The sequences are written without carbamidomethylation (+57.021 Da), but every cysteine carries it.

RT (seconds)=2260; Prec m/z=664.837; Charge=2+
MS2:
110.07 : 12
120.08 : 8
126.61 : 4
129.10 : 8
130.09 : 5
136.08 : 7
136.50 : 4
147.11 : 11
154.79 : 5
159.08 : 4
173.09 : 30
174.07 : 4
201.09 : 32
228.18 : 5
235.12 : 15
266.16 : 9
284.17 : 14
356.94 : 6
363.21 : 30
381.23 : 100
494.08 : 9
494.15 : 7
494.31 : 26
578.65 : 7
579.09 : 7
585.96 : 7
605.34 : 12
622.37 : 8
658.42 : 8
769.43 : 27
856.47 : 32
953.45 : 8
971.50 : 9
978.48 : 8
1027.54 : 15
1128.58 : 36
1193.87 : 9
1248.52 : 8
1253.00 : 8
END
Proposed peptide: AETGNSFQLPHK
Est. probability: 0.99
Competing matches: none close
Modifications: none; Calculated mass: 1327.6521 Da; Share of listed intensity explained: 77%; Cleavages seen: 9 of 11; Species: Homo sapiens; Precursor neutral mass: 1327.659 Da; Residues the ladder does not order: A1-E2, G4-N5
Labelled peaks:
y1: 147.11
y2: 284.17
y3: 381.23
y4: 494.31
y5: 622.37
y6: 769.43
y7: 856.47
y9: 1027.54
y10: 1128.58
b2: 201.09
y1-H2O: 129.10
y1-NH3: 130.09
y2-H2O: 266.16
y3-H2O: 363.21
y5-NH3: 605.34
a2: 173.09
internal-TG: 159.08
internal-PH: 235.12
imm. H: 110.07
imm. F: 120.08

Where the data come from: Sample: Homo sapiens. The method of fragmentation was HCD.